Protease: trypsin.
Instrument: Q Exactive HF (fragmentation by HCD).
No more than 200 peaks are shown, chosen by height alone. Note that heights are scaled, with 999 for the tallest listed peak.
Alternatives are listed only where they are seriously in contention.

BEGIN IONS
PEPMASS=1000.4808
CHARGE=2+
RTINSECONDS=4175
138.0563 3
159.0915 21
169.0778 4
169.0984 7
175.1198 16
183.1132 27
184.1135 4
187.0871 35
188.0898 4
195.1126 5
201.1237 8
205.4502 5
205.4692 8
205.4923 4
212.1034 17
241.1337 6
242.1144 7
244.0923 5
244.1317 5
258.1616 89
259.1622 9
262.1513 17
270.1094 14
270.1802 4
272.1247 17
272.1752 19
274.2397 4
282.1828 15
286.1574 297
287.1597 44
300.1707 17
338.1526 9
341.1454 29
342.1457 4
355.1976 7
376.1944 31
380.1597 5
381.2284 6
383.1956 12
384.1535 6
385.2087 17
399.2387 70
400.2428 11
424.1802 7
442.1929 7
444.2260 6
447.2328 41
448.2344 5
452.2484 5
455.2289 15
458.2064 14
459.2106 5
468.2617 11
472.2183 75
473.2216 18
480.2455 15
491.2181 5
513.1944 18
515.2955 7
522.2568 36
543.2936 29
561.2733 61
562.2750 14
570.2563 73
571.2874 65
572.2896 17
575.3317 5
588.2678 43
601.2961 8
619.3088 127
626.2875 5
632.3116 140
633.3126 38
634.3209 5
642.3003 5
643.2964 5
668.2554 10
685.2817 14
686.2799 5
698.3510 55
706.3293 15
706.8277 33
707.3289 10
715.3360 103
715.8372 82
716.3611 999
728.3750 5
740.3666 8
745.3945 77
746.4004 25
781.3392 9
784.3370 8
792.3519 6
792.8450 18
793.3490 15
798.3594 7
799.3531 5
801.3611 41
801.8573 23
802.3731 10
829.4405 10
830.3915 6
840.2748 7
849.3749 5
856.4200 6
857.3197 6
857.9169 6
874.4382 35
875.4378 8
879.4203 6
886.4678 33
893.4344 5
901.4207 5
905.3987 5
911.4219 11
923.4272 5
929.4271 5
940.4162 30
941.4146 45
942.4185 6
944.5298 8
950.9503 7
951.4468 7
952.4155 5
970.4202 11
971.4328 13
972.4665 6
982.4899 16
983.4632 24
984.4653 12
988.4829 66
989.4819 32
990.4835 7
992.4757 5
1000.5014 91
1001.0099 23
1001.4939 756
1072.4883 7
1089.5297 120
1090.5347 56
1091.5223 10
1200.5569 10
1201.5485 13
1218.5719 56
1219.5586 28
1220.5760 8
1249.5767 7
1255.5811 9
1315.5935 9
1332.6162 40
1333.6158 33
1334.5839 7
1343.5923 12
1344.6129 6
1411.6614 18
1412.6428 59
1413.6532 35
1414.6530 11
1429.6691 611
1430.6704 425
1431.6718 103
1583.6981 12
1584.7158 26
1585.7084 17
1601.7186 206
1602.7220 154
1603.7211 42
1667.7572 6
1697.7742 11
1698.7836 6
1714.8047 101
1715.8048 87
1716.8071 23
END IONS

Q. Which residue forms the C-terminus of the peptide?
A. R, that is, arginine.

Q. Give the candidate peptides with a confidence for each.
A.
1. VWLD[Carbamidomethyl]PNETNEIANANSR, 90%

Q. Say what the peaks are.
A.
imm W: 159.0915
y1: 175.1198
internal-PN: 212.1034
internal-D[Carbamidomethyl]P-CO: 242.1144
internal-NE: 244.0923
a2: 258.1616
a2 isotope: 259.1622
y2: 262.1513
internal-D[Carbamidomethyl]P: 270.1094
internal-WL-CO: 272.1752
b2: 286.1574
b2 isotope: 287.1597
internal-WL: 300.1707
internal-PNE: 341.1454
internal-PNE isotope: 342.1457
y3: 376.1944
b3-H2O: 381.2284
internal-LD[Carbamidomethyl]P: 383.1956
internal-D[Carbamidomethyl]PN: 384.1535
b3: 399.2387
b3 isotope: 400.2428
internal-PNET: 442.1929
y4: 447.2328
y4 isotope: 448.2344
internal-WLD[Carbamidomethyl]: 472.2183
internal-WLD[Carbamidomethyl] isotope: 473.2216
internal-D[Carbamidomethyl]PNE: 513.1944
a4: 543.2936
y5: 561.2733
y5 isotope: 562.2750
b4: 571.2874
b4 isotope: 572.2896
y6: 632.3116
y6 isotope: 633.3126
y6 2nd isotope: 634.3209
internal-PNETNE: 685.2817
internal-PNETNE isotope: 686.2799
y13-H2O 2+: 706.3293
y13-NH3 2+: 706.8277
y13-NH3 2+ isotope: 707.3289
y13 2+: 715.3360
y13 2+ isotope: 715.8372
y7-NH3: 728.3750
y7: 745.3945
y7 isotope: 746.4004
y14-H2O 2+: 792.3519
y14-NH3 2+: 792.8450
y14-NH3 2+ isotope: 793.3490
y14 2+: 801.3611
y14 2+ isotope: 801.8573
y8-H2O: 856.4200
y8: 874.4382
y8 isotope: 875.4378
b7: 911.4219
y16 2+: 950.9503
y16 2+ isotope: 951.4468
y9: 988.4829
y9 isotope: 989.4819
y9 2nd isotope: 990.4835
y10: 1089.5297
y10 isotope: 1090.5347
y11-H2O: 1200.5569
y11-NH3: 1201.5485
y11: 1218.5719
y12-NH3: 1315.5935
y12: 1332.6162
y12 isotope: 1333.6158
y13-H2O: 1411.6614
y13-NH3: 1412.6428
y13-NH3 isotope: 1413.6532
y13-NH3 2nd isotope: 1414.6530
y13: 1429.6691
y13 isotope: 1430.6704
y13 2nd isotope: 1431.6718
y14-H2O: 1583.6981
y14: 1601.7186
y14 isotope: 1602.7220
y14 2nd isotope: 1603.7211
y15-NH3: 1697.7742
y15-NH3 isotope: 1698.7836
y15: 1714.8047
y15 isotope: 1715.8048
y15 2nd isotope: 1716.8071

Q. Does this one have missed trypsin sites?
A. It has none.

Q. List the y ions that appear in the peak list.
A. y1, y2, y3, y4, y5, y6, y7, y8, y9, y10, y11, y12, y13, y14, y15 and y16.

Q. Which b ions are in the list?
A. b2, b3, b4 and b7.

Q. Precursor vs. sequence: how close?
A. +3.8 ppm, based on a calculated m/z of 1000.4770.